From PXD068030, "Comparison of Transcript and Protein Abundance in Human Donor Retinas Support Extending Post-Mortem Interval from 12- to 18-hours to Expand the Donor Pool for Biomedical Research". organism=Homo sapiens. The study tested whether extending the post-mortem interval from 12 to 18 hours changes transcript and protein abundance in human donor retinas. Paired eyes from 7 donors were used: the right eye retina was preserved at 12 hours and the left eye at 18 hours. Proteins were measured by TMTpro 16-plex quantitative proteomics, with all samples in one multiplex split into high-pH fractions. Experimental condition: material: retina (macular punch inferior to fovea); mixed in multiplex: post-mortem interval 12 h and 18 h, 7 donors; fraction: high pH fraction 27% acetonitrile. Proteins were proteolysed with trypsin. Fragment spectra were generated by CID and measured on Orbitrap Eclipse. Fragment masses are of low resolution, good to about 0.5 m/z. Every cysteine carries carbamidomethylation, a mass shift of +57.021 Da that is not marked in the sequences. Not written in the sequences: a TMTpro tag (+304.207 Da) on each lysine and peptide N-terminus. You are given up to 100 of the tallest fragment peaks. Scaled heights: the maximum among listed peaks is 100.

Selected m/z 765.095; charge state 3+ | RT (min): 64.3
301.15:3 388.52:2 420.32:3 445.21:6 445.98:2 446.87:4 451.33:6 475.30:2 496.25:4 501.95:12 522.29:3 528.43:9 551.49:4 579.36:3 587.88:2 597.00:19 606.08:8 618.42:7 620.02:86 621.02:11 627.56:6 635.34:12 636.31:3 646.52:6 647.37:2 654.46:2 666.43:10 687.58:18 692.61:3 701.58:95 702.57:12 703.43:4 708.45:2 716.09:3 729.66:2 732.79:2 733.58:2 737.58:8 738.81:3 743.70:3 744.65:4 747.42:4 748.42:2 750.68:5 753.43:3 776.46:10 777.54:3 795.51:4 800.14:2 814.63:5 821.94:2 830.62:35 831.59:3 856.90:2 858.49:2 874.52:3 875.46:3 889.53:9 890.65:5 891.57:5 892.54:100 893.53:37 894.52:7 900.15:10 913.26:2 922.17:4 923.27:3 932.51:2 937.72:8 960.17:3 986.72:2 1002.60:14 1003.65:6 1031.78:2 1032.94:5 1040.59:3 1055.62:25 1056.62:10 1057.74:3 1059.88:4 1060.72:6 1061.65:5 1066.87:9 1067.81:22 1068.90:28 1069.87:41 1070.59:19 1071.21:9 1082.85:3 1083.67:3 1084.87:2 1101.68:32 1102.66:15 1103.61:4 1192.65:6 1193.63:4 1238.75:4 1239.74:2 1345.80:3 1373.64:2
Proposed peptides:
1) DLNEILVHYPESQK | very high
Mods: only the fixed ones
Intensity explained: 57%
Bond coverage: 12 of 13
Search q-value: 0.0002
Protein match: Cyclic nucleotide-gated channel beta-1 (CNGB1, Q14028)
Residues: 1061-1074
Order not shown by the fragments: L2-N3
Marked peaks: 892.54 y5, 701.58 b9++, 620.02 b8++, 893.53 y5 isotope, 1101.68 b7, 1055.62 y6, 597.00 y7++, 1102.66 b7 isotope, 1002.60 b6, 501.95 b6++, 1056.62 y6 isotope, 776.46 b4, 666.43 y3, 528.43 y6++, 889.53 b5, 937.72 y13++, 451.33 y1, 1192.65 y7, 1003.65 b6 isotope, 646.52 y8++, 890.65 b5 isotope, 1238.75 b8, 1193.63 y7 isotope, 795.51 y4, 1083.67 b7-H2O, 420.32 b1, 875.46 y5-NH3, 874.52 y5-H2O, 579.36 y2, 1239.74 b8 isotope, 1084.87 b7-H2O isotope, 647.37 b3